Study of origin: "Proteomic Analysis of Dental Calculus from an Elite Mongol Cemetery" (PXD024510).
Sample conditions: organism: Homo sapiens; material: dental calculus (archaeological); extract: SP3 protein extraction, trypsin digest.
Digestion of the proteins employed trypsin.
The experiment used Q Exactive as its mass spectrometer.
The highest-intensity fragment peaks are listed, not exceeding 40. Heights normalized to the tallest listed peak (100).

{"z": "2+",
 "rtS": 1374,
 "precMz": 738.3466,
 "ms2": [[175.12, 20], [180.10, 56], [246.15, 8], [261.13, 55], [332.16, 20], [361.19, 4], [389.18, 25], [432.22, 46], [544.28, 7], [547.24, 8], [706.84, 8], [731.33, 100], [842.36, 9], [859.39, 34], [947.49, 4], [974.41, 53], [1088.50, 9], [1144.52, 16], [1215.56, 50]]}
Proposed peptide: IM(+15.99)AGIDQPSN(+0.98)GEAR - 0.50; else IM(+15.99)AGLDQPSN(+0.98)GEAR - 0.50
Neutral mass: 1474.679 Da
Fragment ions for the first candidate: y1 = 175.12 | y2 = 246.15 | b2 = 261.13 | b3 = 332.16 | a4 = 361.19 | b4 = 389.18 | y4 = 432.22 | y5 = 547.24 | y7 = 731.33 | y8-NH3 = 842.36 | y8 = 859.39 | y9 = 974.41 | y11 = 1144.52 | y12 = 1215.56